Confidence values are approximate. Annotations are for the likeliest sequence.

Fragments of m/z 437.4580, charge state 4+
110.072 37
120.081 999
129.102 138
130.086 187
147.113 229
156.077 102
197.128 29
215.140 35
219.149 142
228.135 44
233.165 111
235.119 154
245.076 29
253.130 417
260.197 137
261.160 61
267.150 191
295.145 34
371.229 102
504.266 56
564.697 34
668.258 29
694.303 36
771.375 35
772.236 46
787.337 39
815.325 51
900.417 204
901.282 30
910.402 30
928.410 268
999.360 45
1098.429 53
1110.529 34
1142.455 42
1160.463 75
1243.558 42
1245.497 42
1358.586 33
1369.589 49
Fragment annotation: 120.08 is Imm-F; 129.10 is y(1)-H2O; 130.09 is y(1)-NH3; 147.11 is y(1); 228.14 is internal GGL; 233.17 is a(2); 245.08 is internal DE; 260.20 is y(2); 261.16 is b(2); 371.23 is y(3)-H2O; 504.27 is y(4); 694.30 is y(13) 2+; 900.42 is a(9); 910.40 is b(9)-H2O; 928.41 is b(9); 1110.53 is b(11)-H2O; 1142.46 is y(10)-H2O; 1160.46 is y(10); 1243.56 is b(12); 1358.59 is b(13); 1369.59 is y(13)-H2O
Shortlist:
1. IFVGGLSSEISDDEIK plus a calcium ion in place of two protons (+37.947 Da), site not determined	90%
Neutral mass: 1745.803 Da

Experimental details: The study covers Spodoptera frugiperda and Trichoplusia ni. Experimental condition: strain: Sf21; material: cells; extract: tryptic peptides, high pH reversed-phase prefractionated; method: MaxQuant Andromeda peak list, HCD FTMS. Digestion was done with trypsin. Where isotope peaks gave a fragment's charge, it was converted to its singly charged m/z.